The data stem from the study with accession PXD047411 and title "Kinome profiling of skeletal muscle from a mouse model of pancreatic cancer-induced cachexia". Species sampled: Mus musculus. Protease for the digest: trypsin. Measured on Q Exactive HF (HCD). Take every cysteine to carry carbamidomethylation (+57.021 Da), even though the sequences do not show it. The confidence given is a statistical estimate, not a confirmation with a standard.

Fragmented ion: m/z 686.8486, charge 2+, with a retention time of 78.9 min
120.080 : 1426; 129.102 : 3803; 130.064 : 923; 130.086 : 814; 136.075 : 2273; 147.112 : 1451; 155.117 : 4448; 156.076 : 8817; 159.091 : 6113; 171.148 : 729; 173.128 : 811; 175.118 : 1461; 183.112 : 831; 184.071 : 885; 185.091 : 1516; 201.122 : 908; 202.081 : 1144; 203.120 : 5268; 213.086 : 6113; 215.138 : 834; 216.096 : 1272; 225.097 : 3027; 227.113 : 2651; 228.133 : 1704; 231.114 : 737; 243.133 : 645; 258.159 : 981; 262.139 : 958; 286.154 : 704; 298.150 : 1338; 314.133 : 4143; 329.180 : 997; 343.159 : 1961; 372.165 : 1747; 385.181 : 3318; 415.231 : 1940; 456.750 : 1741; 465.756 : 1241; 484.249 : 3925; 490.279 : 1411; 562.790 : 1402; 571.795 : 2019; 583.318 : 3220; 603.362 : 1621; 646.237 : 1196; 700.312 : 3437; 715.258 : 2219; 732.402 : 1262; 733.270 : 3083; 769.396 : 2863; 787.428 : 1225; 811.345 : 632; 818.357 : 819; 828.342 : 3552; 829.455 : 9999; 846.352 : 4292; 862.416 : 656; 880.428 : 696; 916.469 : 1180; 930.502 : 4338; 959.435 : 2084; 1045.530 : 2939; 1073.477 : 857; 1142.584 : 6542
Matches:
1. VMPDTPEIMLAR, near certain, 99%
Modifications: none; Theoretical neutral mass: 1371.6890 Da; Cleavages seen: 8 of 11; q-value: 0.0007; Precursor neutral mass: 1371.683 Da; Cleavage: one end was not made by the enzyme; Stretches of unproven order: V1-M2, M9-A11
Fragment ions:
120.080 : 1426 (unassigned); 129.102 : 3803 (unassigned); 130.064 : 923 (unassigned); 130.086 : 814 (unassigned); 136.075 : 2273 (unassigned); 147.112 : 1451 (unassigned); 155.117 : 4448 (unassigned); 156.076 : 8817 (unassigned); 159.091 : 6113 (unassigned); 171.148 : 729 (unassigned); 173.128 : 811 (unassigned); 175.118 : 1461 (y1); 183.112 : 831 (unassigned); 184.071 : 885 (unassigned); 185.091 : 1516 (unassigned); 201.122 : 908 (unassigned); 202.081 : 1144 (unassigned); 203.120 : 5268 (a2); 213.086 : 6113 (unassigned); 215.138 : 834 (unassigned); 216.096 : 1272 (unassigned); 225.097 : 3027 (unassigned); 227.113 : 2651 (unassigned); 228.133 : 1704 (unassigned); 231.114 : 737 (b2); 243.133 : 645 (unassigned); 258.159 : 981 (unassigned); 262.139 : 958 (unassigned); 286.154 : 704 (unassigned); 298.150 : 1338 (unassigned); 314.133 : 4143 (int. PDT); 329.180 : 997 (unassigned); 343.159 : 1961 (unassigned); 372.165 : 1747 (unassigned); 385.181 : 3318 (unassigned); 415.231 : 1940 (y7(2+)); 456.750 : 1741 (y8-H2O(2+)); 465.756 : 1241 (y8(2+)); 484.249 : 3925 (unassigned); 490.279 : 1411 (y4); 562.790 : 1402 (y10-H2O(2+)); 571.795 : 2019 (y10(2+)); 583.318 : 3220 (unassigned); 603.362 : 1621 (y5); 646.237 : 1196 (unassigned); 700.312 : 3437 (unassigned); 715.258 : 2219 (unassigned); 732.402 : 1262 (y6); 733.270 : 3083 (unassigned); 769.396 : 2863 (unassigned); 787.428 : 1225 (unassigned); 811.345 : 632 (unassigned); 818.357 : 819 (unassigned); 828.342 : 3552 (unassigned); 829.455 : 9999 (y7); 846.352 : 4292 (unassigned); 862.416 : 656 (unassigned); 880.428 : 696 (unassigned); 916.469 : 1180 (unassigned); 930.502 : 4338 (y8); 959.435 : 2084 (unassigned); 1045.530 : 2939 (y9); 1073.477 : 857 (unassigned); 1142.584 : 6542 (y10)